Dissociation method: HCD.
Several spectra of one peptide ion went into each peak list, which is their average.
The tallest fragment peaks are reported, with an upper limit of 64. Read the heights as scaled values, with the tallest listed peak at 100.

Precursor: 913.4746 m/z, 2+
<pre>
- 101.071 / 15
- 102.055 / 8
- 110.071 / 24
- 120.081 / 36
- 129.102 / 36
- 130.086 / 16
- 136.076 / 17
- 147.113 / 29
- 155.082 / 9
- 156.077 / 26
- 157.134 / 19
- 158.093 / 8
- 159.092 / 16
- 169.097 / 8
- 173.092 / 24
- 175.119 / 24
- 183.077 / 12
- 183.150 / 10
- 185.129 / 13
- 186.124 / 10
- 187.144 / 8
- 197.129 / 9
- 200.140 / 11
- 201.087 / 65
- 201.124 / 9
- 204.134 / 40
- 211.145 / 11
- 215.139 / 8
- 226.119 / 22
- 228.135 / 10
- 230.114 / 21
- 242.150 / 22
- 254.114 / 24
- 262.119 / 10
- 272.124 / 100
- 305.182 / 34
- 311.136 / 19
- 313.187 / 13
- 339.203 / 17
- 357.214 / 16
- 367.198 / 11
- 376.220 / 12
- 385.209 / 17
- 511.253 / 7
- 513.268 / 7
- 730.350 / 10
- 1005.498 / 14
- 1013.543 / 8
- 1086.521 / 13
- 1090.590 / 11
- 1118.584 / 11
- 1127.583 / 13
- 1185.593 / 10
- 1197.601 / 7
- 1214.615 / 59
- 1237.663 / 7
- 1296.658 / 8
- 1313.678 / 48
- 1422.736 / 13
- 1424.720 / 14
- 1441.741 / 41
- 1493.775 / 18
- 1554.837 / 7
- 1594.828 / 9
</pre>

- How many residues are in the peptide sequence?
  Residues: 18.

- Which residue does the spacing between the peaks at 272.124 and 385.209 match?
  Measured gap 113.085 versus residue mass 113.084: a match to leucine or isoleucine (L/I).

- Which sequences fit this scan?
  EAAIQVSNVAIFNAATGK, carrying a sodium ion in place of a proton (+21.982 Da) at an undetermined site
Certainty: 99%

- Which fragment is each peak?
  101.071 immonium Q, 102.055 a1, 120.081 immonium F, 157.134 int AI-CO, 169.097 y1, 173.092 a2, 183.077 b2-H2O, 185.129 int AI, 200.140 int QV-CO, 201.087 b2, 226.119 y2, 228.135 int QV, 230.114 int ATG, 242.150 int IQ, 254.114 b3-H2O, 262.119 int FN, 272.124 b3, 313.187 int AIQ, 357.214 a4, 367.198 b4-H2O, 385.209 b4, 513.268 b5, 730.350 y7, 1013.543 y10, 1127.583 y11, 1214.615 y12, 1296.658 y13-NH3, 1313.678 y13, 1424.720 y14-NH3, 1441.741 y14, 1554.837 y15

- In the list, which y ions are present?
  y1, y2, y7, y10, y11, y12, y13, y14 and y15.

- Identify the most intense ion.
  m/z: 272.124 | Ion: b3 | Description: the first 3 residues (EAA), charge 1+

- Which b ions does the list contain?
  b2, b3, b4 and b5.